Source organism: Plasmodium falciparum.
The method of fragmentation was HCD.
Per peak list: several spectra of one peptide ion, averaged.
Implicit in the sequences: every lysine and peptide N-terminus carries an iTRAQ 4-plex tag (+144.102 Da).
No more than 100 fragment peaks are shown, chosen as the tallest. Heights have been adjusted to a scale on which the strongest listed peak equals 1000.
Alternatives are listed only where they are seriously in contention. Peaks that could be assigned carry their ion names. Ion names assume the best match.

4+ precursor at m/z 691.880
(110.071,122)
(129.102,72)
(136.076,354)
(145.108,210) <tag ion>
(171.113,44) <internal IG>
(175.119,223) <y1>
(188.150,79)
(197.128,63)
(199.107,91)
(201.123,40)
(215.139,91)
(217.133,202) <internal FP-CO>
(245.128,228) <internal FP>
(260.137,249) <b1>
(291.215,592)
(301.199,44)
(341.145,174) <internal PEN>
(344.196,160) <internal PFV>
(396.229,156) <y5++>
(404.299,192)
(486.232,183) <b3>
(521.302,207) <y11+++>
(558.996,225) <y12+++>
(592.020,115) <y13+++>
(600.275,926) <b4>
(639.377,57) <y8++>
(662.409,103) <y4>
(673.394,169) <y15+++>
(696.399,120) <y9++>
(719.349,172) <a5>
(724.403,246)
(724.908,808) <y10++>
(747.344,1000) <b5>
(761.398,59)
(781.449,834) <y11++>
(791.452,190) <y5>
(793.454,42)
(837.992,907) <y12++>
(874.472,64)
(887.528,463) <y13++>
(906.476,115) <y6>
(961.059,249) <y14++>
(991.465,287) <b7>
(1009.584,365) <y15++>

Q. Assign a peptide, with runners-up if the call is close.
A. DPENFPFVIIGNKVDETNKR
Confidence: 0.99

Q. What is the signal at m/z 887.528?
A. The peak at m/z 887.528 is the ion y13++, which here means the last 13 residues (VIIGNKVDETNKR), charge 2+.

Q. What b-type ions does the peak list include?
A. b1, b3, b4, b5 and b7.